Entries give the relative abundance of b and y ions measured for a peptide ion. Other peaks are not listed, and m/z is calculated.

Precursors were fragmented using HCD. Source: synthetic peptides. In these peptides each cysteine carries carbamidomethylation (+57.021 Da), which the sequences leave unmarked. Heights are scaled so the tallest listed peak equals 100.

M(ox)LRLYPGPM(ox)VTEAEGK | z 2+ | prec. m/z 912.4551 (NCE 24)
147.113 21 y1+
204.134 58 y2+
333.177 22 y3+
404.214 39 y4+
634.304 28 y6+
693.375 100 b5+
746.370 24 b13++
810.892 21 b14++
977.461 17 y9+
1131.535 59 y11+
1190.606 19 b10+
1420.696 21 b12+
1620.776 50 b14+

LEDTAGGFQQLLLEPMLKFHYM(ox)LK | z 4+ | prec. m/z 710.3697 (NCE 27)
147.113 27 y1+
243.134 100 b2+
260.197 7 y2+
358.161 32 b3+
459.209 13 b4+
530.246 23 b5+
644.289 30 b7+
662.351 96 y10++
707.354 14 y5+
726.873 37 y11++
770.411 28 y19+++
783.415 74 y12++
794.090 34 y20+++
839.957 99 y13++
896.499 52 y14++
960.528 55 y15++
982.518 16 y7+
1047.474 27 b10+

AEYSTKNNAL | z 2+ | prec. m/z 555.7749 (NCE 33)
132.102 24 y1+
201.087 100 b2+
203.139 9 y2+
317.182 5 y3+
340.666 1 b6++
364.150 10 b3+
374.203 1 y7++
397.688 1 b7++
431.225 9 y4+
451.182 3 b4+
454.709 4 b8++
455.735 1 y8++
490.228 2 b9++
552.230 1 b5+
559.320 15 y5+
660.367 23 y6+
680.325 3 b6+
747.400 35 y7+
794.368 7 b7+
908.411 13 b8+
910.463 28 y8+
979.448 4 b9+
1039.505 1 y9+